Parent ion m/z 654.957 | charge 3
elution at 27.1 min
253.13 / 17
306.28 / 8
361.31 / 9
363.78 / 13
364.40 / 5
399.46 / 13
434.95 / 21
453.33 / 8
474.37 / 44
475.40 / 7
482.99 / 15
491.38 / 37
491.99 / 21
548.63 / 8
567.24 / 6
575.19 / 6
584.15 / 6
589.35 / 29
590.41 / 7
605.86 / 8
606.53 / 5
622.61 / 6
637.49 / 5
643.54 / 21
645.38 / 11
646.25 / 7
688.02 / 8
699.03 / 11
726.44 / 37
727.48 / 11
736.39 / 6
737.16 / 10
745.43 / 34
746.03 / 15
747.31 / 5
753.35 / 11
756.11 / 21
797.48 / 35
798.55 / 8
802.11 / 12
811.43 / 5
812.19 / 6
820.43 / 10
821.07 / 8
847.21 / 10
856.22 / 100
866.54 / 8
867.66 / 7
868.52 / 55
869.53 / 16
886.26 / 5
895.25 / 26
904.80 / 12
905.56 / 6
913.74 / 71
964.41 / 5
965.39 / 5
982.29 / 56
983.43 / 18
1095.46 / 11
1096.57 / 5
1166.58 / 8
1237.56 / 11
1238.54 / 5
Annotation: y3 (361.31), y4 (474.37), y5 (589.35), y6 (726.44), y6++ (363.78), y7 (797.48), y7++ (399.46), y8 (868.52), y8++ (434.95), y9++ (491.38), y11++ (605.86), y13++ (699.03), y14++ (756.11), y15++ (820.43), y16++ (856.22), y17++ (913.74), b2 (253.13), b4 (453.33), b5 (567.24), b7 (753.35), b9 (982.29), b9++ (491.99), b10 (1095.46), b11 (1166.58), b12 (1237.56), b13++ (688.02), b14++ (745.43), b15++ (802.11), b17++ (895.25), y15-H2O++ (811.43), b3-H2O (306.28), b9-H2O (964.41), b9-H2O++ or y9-NH3++ (482.99), y4 isotope (475.40), y5 isotope (590.41), y6 isotope (727.48), y7 isotope (798.55), y8 isotope (869.53), b9 isotope (983.43), b12 isotope (1238.54)
Assignment: HDAENGENDIAAHDIGER, probability 99%
Modified residues: none | Elemental formula: C78H119N27O33 | Calculated monoisotopic mass: 1961.8464 Da | Observed mass: 1961.849 Da

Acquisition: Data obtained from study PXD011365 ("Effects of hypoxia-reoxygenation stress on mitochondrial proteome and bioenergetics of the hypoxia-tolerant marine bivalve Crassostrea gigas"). Sample origin: Magallana gigas. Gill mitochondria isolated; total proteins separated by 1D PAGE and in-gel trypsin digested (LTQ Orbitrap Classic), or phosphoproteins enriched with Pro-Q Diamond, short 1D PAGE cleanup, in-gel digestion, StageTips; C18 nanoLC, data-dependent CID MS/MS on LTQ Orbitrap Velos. Sample details: material: gill mitochondria. Proteolytic enzyme: trypsin. Ion dissociation was performed by CID. Fragment masses are of low resolution, good to about 0.5 m/z.